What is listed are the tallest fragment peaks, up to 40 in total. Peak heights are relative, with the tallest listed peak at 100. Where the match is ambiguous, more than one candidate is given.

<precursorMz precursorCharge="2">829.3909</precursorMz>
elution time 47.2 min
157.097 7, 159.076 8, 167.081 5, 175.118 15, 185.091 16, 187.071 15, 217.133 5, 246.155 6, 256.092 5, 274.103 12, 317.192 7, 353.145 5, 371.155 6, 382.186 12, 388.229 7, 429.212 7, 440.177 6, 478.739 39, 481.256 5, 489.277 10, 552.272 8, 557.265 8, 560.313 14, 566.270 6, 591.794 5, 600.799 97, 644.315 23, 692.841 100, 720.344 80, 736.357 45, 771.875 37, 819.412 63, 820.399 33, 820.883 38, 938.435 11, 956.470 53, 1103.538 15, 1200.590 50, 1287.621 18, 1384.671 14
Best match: DASPSPFHVC[Carbamidomethyl]ATAAAR (0.99)
Molecular formula: C70H108N22O23S; Error: -0.4 ppm; Species: Mycolicibacterium smegmatis; Neutral mass: 1656.767 Da; Cleavage: one end was not made by the enzyme; Order not fixed by the main ion series: none
Labelled peaks: 157.097 internal SP-CO | 159.076 a2 | 167.081 internal SP-H2O | 175.118 y1 | 185.091 internal SP | 187.071 b2 | 246.155 y2 | 256.092 b3-H2O | 274.103 b3 | 317.192 y3 | 353.145 b4-H2O | 371.155 b4 | 382.186 internal PFH | 388.229 y4 | 429.212 internal PSPF | 440.177 b5-H2O | 478.739 y9++ | 481.256 internal PFHV | 489.277 y5 | 552.272 y10++ | 560.313 y6 | 566.270 internal PSPFH | 591.794 y11-H2O++ | 600.799 y11++ | 644.315 y12++ | 692.841 y13++ | 720.344 y7 | 736.357 y14++ | 771.875 y15++ | 819.412 y8 | 820.883 precursor-NH3++ | 938.435 b9 | 956.470 y9 | 1103.538 y10 | 1200.590 y11 | 1287.621 y12 | 1384.671 y13

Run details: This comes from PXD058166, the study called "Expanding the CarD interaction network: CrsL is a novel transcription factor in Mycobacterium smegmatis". Organism of origin: Mycolicibacterium smegmatis. The sample: material: cells; genotype: ApeB-FLAG; treatment: anhydrotetracycline induction; dose: 10 ng/mL anhydrotetracycline; time: stationary phase (24 h); medium: Middlebrook 7H9 with 0.2% glycerol and 0.05% Tween 80; extract: anti-FLAG immunoprecipitation eluate. The peptides result from digestion with trypsin. Peptides were fragmented with HCD and the spectra were recorded on Orbitrap Fusion Lumos.